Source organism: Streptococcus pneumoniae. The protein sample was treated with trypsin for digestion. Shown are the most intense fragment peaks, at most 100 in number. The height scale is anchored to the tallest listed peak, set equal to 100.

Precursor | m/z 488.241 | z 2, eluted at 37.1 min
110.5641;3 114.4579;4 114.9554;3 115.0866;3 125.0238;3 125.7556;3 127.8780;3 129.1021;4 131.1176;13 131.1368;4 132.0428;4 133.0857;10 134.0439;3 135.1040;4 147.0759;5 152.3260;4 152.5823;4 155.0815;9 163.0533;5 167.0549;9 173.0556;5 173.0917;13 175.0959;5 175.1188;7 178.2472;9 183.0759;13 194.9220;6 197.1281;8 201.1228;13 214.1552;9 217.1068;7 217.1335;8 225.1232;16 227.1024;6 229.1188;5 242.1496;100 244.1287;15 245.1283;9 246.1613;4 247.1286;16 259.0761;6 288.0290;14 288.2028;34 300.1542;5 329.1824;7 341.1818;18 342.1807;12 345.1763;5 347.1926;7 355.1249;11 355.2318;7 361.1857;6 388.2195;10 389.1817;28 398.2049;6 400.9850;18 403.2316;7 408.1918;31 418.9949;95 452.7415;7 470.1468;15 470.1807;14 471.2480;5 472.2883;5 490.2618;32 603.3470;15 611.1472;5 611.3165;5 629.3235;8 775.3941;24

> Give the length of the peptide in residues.
Residue count: 9.

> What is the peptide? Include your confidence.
{"EAGDISDLR": 0.99}

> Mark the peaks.
173.0917 [a2], 175.1188 [y1], 183.0759 [b2-H2O], 288.2028 [y2], 355.1249 [b4-H2O], 403.2316 [y3], 490.2618 [y4], 603.3470 [y5], 775.3941 [y7]

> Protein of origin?
ATP-dependent 6-phosphofructokinase (pfkA, Q8DQ85), residues 236 to 244.

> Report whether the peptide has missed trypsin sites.
Zero missed sites.